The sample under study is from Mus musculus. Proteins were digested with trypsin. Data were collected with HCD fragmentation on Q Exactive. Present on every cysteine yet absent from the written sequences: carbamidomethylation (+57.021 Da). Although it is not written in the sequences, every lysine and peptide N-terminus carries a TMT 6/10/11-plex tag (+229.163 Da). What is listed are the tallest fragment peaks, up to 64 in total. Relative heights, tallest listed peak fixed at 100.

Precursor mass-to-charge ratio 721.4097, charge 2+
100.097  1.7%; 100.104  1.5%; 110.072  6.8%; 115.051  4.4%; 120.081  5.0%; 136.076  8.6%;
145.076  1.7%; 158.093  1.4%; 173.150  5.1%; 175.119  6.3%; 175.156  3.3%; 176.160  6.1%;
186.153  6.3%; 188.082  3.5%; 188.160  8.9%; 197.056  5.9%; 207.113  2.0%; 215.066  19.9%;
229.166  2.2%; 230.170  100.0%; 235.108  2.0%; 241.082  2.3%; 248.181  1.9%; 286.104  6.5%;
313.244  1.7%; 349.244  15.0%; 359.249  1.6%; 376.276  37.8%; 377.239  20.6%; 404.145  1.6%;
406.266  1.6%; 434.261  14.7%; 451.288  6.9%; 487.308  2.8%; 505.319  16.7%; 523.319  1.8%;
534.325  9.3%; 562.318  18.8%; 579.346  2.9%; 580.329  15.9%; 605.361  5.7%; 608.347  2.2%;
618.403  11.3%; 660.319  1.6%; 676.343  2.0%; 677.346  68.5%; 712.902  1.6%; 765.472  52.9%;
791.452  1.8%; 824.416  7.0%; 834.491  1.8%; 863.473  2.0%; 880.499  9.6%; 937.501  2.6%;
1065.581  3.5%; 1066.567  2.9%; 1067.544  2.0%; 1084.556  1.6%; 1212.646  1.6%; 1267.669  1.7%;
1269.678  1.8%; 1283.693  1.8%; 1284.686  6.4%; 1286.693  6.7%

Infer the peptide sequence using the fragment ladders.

The precursor's neutral mass is 1440.805 Da, given m/z 721.4097 and charge 2+.

y series, reading in from the C-terminus, initial value water plus a proton (19.018):
y1 376.276: +357.258 = K(+229.16)
y2 505.319: +129.043 = E
y3 618.403: +113.084 = L/I
y4 765.472: +147.069 = F
y5 880.499: +115.027 = maybe D
y7 1065.581: +185.082 = perhaps A + N, or G + Q (order unknown)
From the last y ion up to MH+: 376.23 = F with the terminal +229.16

Series: b; read from: N-terminus; start: a proton (1.007):
b1 377.239: +376.232 = F with the terminal +229.16
b2 434.261: +57.022 = G
b3 562.318: +128.057 = Q
b4 677.346: +115.028 = maybe D
b5 824.416: +147.070 = F
b6 937.501: +113.085 = L/I
(MH+ - H2O) less the final b ion: 486.30 = perhaps E + K(+229.16) (order unknown)

Putting the steps together: FGQ{115.028}FLEK. This is not a full sequence. Mass does not tell L from I, so L stands for either.

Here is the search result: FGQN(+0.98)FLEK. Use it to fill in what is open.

- N(+0.98): calculated 115.027, observed 115.028
Total: 1440.802 Da calculated, 1440.805 Da from the precursor.

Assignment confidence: very high
Annotated peaks: y(1) +K at 376.276 | y(2) +E at 505.319 | y(3) +L at 618.403 | y(4) +F at 765.472 | y(5) +N(+0.98) at 880.499 | y(7) +GQ at 1065.581 | b(1) +F at 377.239 | b(2) +G at 434.261 | b(3) +Q at 562.318 | b(4) +N(+0.98) at 677.346 | b(5) +F at 824.416 | b(6) +L at 937.501 | y(1)-NH3 at 359.249 | y(2)-H2O at 487.308 | y(5)-NH3 at 863.473 | b(4)-NH3 at 660.319 | a(1) at 349.244 | a(2) at 406.266 | a(3) at 534.325 | p-NH3^2 at 712.902 | imm(F) at 120.081 | tag ion at 230.170